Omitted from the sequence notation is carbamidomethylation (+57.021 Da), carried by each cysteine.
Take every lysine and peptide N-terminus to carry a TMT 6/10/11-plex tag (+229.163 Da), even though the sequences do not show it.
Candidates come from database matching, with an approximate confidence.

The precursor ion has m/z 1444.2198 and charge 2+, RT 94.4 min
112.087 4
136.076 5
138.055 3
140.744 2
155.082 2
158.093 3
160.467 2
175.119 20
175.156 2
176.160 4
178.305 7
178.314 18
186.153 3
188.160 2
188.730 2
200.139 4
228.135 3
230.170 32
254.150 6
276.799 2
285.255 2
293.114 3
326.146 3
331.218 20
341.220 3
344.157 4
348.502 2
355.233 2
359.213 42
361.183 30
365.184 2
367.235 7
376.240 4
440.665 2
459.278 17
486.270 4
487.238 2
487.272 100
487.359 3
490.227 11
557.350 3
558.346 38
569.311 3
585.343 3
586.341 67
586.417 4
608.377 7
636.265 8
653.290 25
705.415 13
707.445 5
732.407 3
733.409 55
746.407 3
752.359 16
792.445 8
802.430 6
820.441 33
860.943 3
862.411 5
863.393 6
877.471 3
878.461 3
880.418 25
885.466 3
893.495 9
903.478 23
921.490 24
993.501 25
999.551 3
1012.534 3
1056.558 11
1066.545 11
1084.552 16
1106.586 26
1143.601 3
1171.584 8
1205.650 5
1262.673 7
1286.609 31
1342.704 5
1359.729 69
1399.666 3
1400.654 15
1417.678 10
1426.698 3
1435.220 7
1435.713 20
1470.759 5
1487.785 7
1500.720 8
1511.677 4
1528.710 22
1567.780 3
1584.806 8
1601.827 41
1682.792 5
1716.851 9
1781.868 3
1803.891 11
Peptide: EQVFSTYSDNQPGVLIQVYEGER (confidence 99%)
Modified residues: only the fixed ones
Formula: C125[13C]4H196N31[15N]O43
Theoretical neutral mass: 2886.4239 Da
Matched intensity: 89%
Cleavages seen: 21 of 22
Peak assignments:
112.09	immonium R-NH3
136.08	immonium Y
155.08	PG internal
158.09	y1-NH3+
175.12	y1+
200.14	QV-CO internal
228.14	QV internal
230.17	tag ion
254.15	PGV internal
293.11	YE internal
331.22	a1+
341.22	IQV internal
344.16	y3-NH3+
355.23	LIQ internal
359.21	b1+
361.18	y3+
367.24	PGVL internal
459.28	a2+
487.27	b2+
490.23	y4+
558.35	a3+
569.31	b3-NH3+
586.34	b3+
608.38	PGVLIQ internal
636.27	y5-NH3+
653.29	y5+
705.42	a4+
733.41	b4+
752.36	y6+
792.45	a5+
802.43	b5-H2O+
820.44	b5+
862.41	y7-H2O+
863.39	y7-NH3+
880.42	y7+
893.50	a6+
903.48	b6-H2O+
921.49	b6+
993.50	y8+
1056.56	a7+
1066.55	b7-H2O+
1084.55	b7+
1106.59	y9+
1171.58	b8+
1205.65	y10+
1262.67	y11+
1286.61	b9+
1342.70	y12-NH3+
1359.73	y12+
1400.65	b10+
1435.22	precursor-H2O++
1435.71	precursor-NH3++
1470.76	y13-NH3+
1487.79	y13+
1500.72	a11+
1511.68	b11-NH3+
1528.71	b11+
1584.81	y14-NH3+
1601.83	y14+
1682.79	b13+
1716.85	y15+
1781.87	b14+
1803.89	y16+

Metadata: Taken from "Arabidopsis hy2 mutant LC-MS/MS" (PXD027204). The sample analysed here came from Arabidopsis thaliana. The sample: strain: Col-4; material: seedlings; genotype: wild type; medium: half-strength Murashige and Skoog, 1% sucrose, agar; fraction: 5. Protease for the digest: trypsin. These are HCD spectra acquired on Orbitrap Fusion Lumos.